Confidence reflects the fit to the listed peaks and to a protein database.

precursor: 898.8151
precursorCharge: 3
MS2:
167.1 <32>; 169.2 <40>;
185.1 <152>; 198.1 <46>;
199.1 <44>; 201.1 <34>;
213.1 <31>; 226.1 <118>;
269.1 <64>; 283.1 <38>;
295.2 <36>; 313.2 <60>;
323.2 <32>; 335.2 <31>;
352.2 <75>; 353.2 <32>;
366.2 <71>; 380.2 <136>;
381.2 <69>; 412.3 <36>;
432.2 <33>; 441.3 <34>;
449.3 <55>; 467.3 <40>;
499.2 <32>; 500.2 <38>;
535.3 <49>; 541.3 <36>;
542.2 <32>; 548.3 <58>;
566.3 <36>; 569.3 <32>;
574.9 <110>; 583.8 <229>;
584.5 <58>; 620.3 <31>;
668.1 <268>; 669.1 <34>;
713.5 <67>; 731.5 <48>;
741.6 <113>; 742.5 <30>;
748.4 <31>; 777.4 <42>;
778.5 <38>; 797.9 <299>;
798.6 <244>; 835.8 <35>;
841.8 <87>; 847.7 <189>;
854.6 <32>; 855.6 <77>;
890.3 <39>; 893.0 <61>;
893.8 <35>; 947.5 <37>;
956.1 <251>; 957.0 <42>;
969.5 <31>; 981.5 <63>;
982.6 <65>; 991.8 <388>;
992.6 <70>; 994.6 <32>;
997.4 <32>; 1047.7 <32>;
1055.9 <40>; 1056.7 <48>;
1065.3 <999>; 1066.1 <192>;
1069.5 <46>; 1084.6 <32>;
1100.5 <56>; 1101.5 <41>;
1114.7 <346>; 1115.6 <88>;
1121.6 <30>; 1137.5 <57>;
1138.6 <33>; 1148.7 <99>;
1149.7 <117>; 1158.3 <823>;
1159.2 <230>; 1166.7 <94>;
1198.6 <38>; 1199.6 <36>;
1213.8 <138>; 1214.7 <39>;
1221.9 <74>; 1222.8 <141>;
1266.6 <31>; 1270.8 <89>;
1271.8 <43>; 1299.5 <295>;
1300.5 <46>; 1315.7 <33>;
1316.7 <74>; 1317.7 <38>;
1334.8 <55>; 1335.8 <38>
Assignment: PGPQSVFANSDLFPAPPQIPSR[Label:13C(6)15N(4)]PVR[Label:13C(6)15N(4)] (confident)
PTMs: a heavy SILAC label on R22 and a heavy SILAC label on R25 | Formula: C110[13C]12H188N26[15N]8O34 | Intensity explained: 57% | Measured neutral mass: 2693.423 Da
Assigned peaks:
- y1 +R[Label:13C(6)15N(4)], 185.1
- y6, 731.5
- y9 +PQI, 1069.5
- y10 +P, 1166.7
- y10++, 583.8
- y12 +PA, 1334.8
- y12++, 668.1
- y13++ +F, 741.6
- y14++ +L, 797.9
- y15++ +D, 855.6
- y17++ +NS, 956.1
- y18++ +A, 991.8
- y19++ +F, 1065.3
- y20++ +V, 1114.7
- y21++ +S, 1158.3
- y23++ +PQ, 1270.8
- y23+++, 847.7
- y24++ +G, 1299.5
- b4, 380.2
- b5 +S, 467.3
- b6 +V, 566.3
- b11, 1100.5
- b5-H2O, 449.3
- b6-H2O, 548.3
- y23-H2O+++ or y23-NH3+++, 841.8
- b22-H2O++ or y10-H2O, 1148.7
- b11 M+1, 1101.5
- y12 M+1, 1335.8

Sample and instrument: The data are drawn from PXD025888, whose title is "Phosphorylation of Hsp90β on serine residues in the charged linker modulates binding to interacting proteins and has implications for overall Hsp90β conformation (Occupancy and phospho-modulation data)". Sample from Homo sapiens. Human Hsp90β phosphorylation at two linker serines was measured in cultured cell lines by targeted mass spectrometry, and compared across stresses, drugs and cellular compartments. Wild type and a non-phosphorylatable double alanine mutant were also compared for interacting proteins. Source instrument: Orbitrap Fusion. Low-resolution MS/MS; allow 0.5 m/z on fragment masses.